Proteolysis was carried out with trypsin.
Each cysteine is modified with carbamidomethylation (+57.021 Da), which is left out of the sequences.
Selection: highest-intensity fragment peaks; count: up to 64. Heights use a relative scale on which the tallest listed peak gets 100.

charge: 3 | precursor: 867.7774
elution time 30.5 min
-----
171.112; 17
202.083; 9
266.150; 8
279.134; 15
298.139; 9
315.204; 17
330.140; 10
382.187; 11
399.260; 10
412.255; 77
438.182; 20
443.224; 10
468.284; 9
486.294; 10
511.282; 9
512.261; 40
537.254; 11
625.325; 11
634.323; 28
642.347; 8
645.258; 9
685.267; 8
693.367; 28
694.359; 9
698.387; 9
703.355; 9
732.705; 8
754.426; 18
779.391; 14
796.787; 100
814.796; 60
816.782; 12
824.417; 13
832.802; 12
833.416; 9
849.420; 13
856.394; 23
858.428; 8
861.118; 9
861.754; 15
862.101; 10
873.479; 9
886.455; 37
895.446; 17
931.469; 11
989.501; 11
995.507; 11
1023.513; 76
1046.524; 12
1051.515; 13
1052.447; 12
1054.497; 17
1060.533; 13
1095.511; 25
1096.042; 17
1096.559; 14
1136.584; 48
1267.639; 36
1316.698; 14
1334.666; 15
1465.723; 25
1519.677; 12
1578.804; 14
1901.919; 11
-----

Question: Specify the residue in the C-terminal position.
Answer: Residue: lysine (K).

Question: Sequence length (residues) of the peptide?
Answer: 25 residues long.

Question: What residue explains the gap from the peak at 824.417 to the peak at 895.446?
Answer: For a gap of 71.029, the match is alanine (A), with residue mass 71.037.

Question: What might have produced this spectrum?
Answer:
1. IGSNALHMAQLPTPFHSTSQAPPAK: 0.99

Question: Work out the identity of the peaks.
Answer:
b2: 171.112
internal SN: 202.083
internal APP: 266.150
y3: 315.204
internal GSNA: 330.140
internal LHM: 382.187
y4: 412.255
b5: 443.224
b10^2+: 512.261
y12-H2O^2+: 625.325
y12^2+: 634.323
b7: 693.367
y7: 698.387
b8: 824.417
b16-H2O^2+: 849.420
b16^2+: 858.428
precursor-NH3^3+: 862.101
y9: 886.455
b9: 895.446
a10: 995.507
b10: 1023.513
b20-NH3^2+: 1051.515
b11: 1136.584
y12: 1267.639
b13-H2O: 1316.698
b13: 1334.666
y14: 1465.723
b15: 1578.804